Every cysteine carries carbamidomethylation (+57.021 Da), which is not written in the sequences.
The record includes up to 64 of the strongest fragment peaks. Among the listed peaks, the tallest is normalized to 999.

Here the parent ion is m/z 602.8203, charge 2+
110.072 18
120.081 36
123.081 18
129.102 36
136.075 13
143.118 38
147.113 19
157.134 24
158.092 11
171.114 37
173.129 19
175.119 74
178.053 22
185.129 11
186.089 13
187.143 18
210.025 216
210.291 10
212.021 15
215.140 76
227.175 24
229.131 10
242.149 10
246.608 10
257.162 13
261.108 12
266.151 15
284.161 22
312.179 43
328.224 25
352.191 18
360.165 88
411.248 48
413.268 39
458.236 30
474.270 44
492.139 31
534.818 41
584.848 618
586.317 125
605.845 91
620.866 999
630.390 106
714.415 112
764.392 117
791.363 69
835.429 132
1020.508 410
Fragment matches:
175.119  y1
764.392  y6
835.429  y7
1020.508  y10
185.129  b2
242.149  b3
158.092  y1-NH3
229.131  y2-NH3
157.134  a2
186.089  int. AGG
120.081  immonium F
Peptide candidates:
1. LAGGAAFEELAR [very likely]
Chemical formula: C53H85N15O17; Monoisotopic mass: 1203.6248 Da; Backbone bonds with an ion: 5 of 11; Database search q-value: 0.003; Residues the ladder does not order: L1-A2, G4-A5, F7-A11

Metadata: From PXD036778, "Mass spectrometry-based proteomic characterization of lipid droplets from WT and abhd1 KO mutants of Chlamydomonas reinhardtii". The material is from Chlamydomonas reinhardtii. The sample: material: isolated lipid droplets; treatment: nitrogen starvation; genotype: wild type. Digestion enzyme: trypsin. What were the spectra measured on? Q Exactive HF.